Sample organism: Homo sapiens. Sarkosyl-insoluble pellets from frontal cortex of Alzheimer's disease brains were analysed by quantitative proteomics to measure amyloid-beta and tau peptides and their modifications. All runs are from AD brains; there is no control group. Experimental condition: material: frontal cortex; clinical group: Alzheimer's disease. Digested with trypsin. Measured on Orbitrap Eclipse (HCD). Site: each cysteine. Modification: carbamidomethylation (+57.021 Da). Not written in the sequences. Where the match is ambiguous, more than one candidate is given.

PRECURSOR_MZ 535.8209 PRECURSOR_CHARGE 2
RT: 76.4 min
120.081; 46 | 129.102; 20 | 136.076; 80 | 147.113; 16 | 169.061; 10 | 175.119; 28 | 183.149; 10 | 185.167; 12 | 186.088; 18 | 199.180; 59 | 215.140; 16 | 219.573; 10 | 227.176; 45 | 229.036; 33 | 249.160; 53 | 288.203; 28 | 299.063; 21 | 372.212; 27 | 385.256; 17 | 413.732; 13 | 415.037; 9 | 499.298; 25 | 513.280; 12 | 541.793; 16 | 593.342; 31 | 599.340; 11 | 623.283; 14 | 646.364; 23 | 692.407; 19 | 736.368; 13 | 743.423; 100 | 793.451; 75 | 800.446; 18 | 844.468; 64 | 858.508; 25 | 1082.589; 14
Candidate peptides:
1. ILTPFNPIR [fair, 70%]
2. ILTPFNPLR [speculative, 30%]
I/L variants: identical fragment masses.
Observed mass: 1069.627 Da
Peak identities, assuming the first:
175.119: y1
288.203: y2
385.256: y3
499.298: y4
646.364: y5
743.423: y6
372.212: y6 2+
844.468: y7
227.176: b2
413.732: y7-H2O 2+
199.180: a2
215.140: LT internal
120.081: imm(F)